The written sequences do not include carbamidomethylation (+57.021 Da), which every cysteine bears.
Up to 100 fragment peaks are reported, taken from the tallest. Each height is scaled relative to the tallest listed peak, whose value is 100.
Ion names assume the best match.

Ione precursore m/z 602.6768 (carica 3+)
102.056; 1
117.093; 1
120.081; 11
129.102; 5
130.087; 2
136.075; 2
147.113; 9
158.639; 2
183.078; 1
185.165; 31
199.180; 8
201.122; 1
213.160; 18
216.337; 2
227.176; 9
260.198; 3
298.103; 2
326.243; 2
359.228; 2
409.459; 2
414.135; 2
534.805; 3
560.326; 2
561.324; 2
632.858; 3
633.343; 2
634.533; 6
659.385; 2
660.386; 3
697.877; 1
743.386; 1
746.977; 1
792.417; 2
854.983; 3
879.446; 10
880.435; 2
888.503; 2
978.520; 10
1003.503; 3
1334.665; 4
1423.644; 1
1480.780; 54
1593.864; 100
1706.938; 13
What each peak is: 147.113 y1, 260.198 y2, 632.858 y11++, 1480.780 y13, 1593.864 y14, 1706.938 y15, 213.160 b2, 326.243 b3, 129.102 y1-H2O, 130.087 y1-NH3, 185.165 a2, 199.180 int(LL-CO), 201.122 int(LS), 227.176 int(LL), 102.056 Imm-E, 120.081 Imm-F
ID: VLLSEFRPSGELFAIK
Estimated probability: 0.90
Calculated monoisotopic mass: 1805.0087 Da; Bonds covered: 6 of 15; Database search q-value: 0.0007; Protein match: Serine/threonine-protein kinase N1 (PKN1, Q16512); Protein positions: 629-644; Organism: Homo sapiens

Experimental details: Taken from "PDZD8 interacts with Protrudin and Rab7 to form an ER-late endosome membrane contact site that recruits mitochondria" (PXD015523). The sample comes from Homo sapiens. Experimental condition: strain: HCT116; material: cells; treatment: DSP crosslinking; extract: immunoprecipitation, on-bead tryptic digest. The protease used was trypsin. The mass spectrometer used for acquisition was Q Exactive Plus. Charge deconvolution was applied to those fragments whose charge was readable.